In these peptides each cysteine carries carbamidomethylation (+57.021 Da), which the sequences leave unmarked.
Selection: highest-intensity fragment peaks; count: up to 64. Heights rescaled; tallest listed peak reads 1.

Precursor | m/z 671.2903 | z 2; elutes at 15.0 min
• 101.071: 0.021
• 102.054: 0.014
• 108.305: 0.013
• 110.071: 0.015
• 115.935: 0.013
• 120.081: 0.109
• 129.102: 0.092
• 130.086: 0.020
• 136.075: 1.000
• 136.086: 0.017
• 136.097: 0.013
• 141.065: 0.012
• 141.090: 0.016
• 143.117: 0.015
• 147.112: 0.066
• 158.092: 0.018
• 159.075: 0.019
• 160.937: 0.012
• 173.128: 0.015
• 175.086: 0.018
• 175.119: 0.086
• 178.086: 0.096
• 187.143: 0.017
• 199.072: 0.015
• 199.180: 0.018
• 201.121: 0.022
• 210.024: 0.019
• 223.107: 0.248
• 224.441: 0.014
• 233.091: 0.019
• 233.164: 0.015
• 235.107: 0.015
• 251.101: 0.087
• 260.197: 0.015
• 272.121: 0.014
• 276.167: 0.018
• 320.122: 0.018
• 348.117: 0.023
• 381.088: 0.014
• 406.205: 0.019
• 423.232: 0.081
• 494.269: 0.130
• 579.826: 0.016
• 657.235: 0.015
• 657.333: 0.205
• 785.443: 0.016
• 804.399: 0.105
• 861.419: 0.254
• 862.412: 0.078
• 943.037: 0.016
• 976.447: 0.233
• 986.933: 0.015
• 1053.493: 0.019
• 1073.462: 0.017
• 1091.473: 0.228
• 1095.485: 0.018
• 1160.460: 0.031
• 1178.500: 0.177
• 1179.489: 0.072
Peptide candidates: {"YSDN[Deamidated]GFYAFTR": "confident, 99%"}
PTMs: deamidation on N4
Monoisotopic mass: 1340.5673 Da
Bonds covered: 10 of 10
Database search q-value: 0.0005
Observed mass: 1340.566 Da
Assigned peaks:
• 101.071: 0.021 <unassigned>
• 102.054: 0.014 <unassigned>
• 108.305: 0.013 <unassigned>
• 110.071: 0.015 <unassigned>
• 115.935: 0.013 <unassigned>
• 120.081: 0.109 <imm. F>
• 129.102: 0.092 <unassigned>
• 130.086: 0.020 <unassigned>
• 136.075: 1.000 <imm. Y>
• 136.086: 0.017 <unassigned>
• 136.097: 0.013 <unassigned>
• 141.065: 0.012 <unassigned>
• 141.090: 0.016 <unassigned>
• 143.117: 0.015 <unassigned>
• 147.112: 0.066 <unassigned>
• 158.092: 0.018 <y1-17>
• 159.075: 0.019 <unassigned>
• 160.937: 0.012 <unassigned>
• 173.128: 0.015 <unassigned>
• 175.086: 0.018 <unassigned>
• 175.119: 0.086 <y1>
• 178.086: 0.096 <unassigned>
• 187.143: 0.017 <unassigned>
• 199.072: 0.015 <unassigned>
• 199.180: 0.018 <unassigned>
• 201.121: 0.022 <unassigned>
• 210.024: 0.019 <unassigned>
• 223.107: 0.248 <a2>
• 224.441: 0.014 <unassigned>
• 233.091: 0.019 <b2-18>
• 233.164: 0.015 <unassigned>
• 235.107: 0.015 <int(YA)>
• 251.101: 0.087 <b2>
• 260.197: 0.015 <unassigned>
• 272.121: 0.014 <unassigned>
• 276.167: 0.018 <y2>
• 320.122: 0.018 <int(N[Deamidated]GF)>
• 348.117: 0.023 <b3-18>
• 381.088: 0.014 <unassigned>
• 406.205: 0.019 <y3-17>
• 423.232: 0.081 <y3>
• 494.269: 0.130 <y4>
• 579.826: 0.016 <unassigned>
• 657.235: 0.015 <unassigned>
• 657.333: 0.205 <y5>
• 785.443: 0.016 <unassigned>
• 804.399: 0.105 <y6>
• 861.419: 0.254 <y7>
• 862.412: 0.078 <unassigned>
• 943.037: 0.016 <unassigned>
• 976.447: 0.233 <y8>
• 986.933: 0.015 <unassigned>
• 1053.493: 0.019 <unassigned>
• 1073.462: 0.017 <y9-18>
• 1091.473: 0.228 <y9>
• 1095.485: 0.018 <unassigned>
• 1160.460: 0.031 <unassigned>
• 1178.500: 0.177 <y10>
• 1179.489: 0.072 <unassigned>

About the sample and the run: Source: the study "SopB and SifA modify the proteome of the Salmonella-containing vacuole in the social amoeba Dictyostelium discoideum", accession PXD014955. Species in the dataset: Dictyostelium discoideum and Salmonella enterica subsp. enterica serovar Typhimurium str. 14028S. The sample: fraction: gel slice 4. The digesting enzyme was trypsin. The spectra come from Q Exactive, and fragmentation was by HCD.